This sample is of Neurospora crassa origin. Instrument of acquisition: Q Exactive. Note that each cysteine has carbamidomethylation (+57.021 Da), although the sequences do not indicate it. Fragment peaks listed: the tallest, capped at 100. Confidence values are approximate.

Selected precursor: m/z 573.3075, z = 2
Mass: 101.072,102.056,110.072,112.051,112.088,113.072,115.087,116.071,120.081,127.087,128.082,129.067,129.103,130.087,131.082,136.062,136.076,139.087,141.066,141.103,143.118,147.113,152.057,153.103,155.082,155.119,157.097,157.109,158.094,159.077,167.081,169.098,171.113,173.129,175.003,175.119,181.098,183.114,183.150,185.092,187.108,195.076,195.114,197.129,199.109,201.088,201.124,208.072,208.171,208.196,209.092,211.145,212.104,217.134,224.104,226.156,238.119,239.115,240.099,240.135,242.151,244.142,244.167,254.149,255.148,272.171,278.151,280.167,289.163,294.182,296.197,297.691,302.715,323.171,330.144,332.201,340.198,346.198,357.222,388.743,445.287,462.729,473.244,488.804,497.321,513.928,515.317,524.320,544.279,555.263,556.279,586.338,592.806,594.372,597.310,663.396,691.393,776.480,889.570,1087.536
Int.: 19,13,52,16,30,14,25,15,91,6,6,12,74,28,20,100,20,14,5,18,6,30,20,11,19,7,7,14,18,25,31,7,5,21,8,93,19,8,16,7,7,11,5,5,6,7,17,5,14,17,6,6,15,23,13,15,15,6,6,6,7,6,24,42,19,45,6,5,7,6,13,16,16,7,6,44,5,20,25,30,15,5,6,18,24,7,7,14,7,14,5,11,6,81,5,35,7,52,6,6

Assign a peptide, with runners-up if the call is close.
ASLLS(+79.97)PPKPR (almost certain, 99%)

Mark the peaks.
y1 175.119
y4 497.321
y5 594.372
y5 2+ 297.691
b2 159.077
y1-H2O 157.109
y1-NH3 158.094
y2-NH3 255.148
y6-H3PO4 663.396
y6-H3PO4 2+ 332.201
y8-H3PO4 889.570
y8-H3PO4 2+ 445.287
y9-H3PO4 2+ 488.804
b2-H2O 141.066
b3-H2O 254.149
b8-H3PO4 2+ 388.743
a2 131.082
a3 244.167
p-H3PO4 2+ 524.320
imm R-NH3 112.088